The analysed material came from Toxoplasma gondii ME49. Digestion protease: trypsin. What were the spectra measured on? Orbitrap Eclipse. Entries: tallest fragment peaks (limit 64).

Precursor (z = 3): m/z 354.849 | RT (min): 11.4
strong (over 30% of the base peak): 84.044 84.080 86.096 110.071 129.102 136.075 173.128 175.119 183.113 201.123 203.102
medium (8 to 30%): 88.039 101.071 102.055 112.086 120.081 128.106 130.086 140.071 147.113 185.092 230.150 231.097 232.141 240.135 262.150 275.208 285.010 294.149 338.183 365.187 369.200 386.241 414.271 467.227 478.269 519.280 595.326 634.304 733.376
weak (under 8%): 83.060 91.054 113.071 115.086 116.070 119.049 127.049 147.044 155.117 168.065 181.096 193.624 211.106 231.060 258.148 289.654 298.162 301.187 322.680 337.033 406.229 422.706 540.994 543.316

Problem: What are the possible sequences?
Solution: TVEVDDEKK (prob. 0.99)

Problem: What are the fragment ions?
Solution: 129.102 = y1-H2O; 173.128 = a2; 84.080 = imm. K-NH3; 183.113 = b2-H2O; 201.123 = b2; 84.044 = imm. E-H2O; 147.113 = y1; 634.304 = y5; 102.055 = imm. E; 275.208 = y2; 130.086 = y1-NH3; 386.241 = y3-H2O; 733.376 = y6; 88.039 = imm. D; 519.280 = y4; 422.706 = y7-H2O++; 193.624 = y3-H2O++

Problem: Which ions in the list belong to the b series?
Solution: b2.

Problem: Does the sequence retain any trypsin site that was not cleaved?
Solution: Uncut after K8; total 1.

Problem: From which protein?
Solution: Ribosomal protein RPS6 (TGRH88_009220, A0A7J6KCE7), residues 73 to 81.